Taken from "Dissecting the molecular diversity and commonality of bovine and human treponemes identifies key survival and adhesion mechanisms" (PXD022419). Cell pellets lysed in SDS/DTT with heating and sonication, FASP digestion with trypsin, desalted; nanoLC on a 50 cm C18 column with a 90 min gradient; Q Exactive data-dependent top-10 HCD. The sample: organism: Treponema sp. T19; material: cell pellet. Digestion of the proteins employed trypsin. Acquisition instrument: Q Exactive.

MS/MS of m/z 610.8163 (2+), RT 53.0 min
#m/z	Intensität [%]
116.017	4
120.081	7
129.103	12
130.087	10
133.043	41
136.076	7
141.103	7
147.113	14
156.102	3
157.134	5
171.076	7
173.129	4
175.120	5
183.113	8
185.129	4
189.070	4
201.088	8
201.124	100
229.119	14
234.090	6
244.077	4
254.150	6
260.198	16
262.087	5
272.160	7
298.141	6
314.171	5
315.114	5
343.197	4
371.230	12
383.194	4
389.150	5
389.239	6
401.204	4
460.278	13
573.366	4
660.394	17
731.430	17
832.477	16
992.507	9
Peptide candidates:
* DLC(+57.02)TASLAELK, 0.99
Formula: C51H89N13O19S; Precursor error: +5.1 ppm; Explained intensity: 83%; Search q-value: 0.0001; Precursor neutral mass: 1219.618 Da; Order not shown by the fragments: D1-L2
Assignments:
| m/z | ion |
|---|---|
| 201.124 | a2 |
| 133.043 | imm. C(cam) |
| 660.394 | y6 |
| 731.430 | y7 |
| 260.198 | y2 |
| 832.477 | y8 |
| 229.119 | b2 |
| 147.113 | y1 |
| 460.278 | y4 |
| 129.103 | y1-H2O |
| 371.230 | y3-H2O |
| 130.087 | y1-NH3 |
| 992.507 | y9 |
| 201.088 | internal AE |
| 272.160 | internal ASL |
| 234.090 | internal C(+57.02)T-CO |
| 389.239 | y3 |
| 254.150 | internal ASL-H2O |
| 314.171 | internal LAE |
| 262.087 | internal C(+57.02)T |
| 389.150 | b3 |
| 157.134 | internal LA-CO |
| 401.204 | internal SLAE |
| 244.077 | internal C(+57.02)T-H2O |
| 573.366 | y5 |
| 185.129 | internal LA |
| 343.197 | internal ASLA |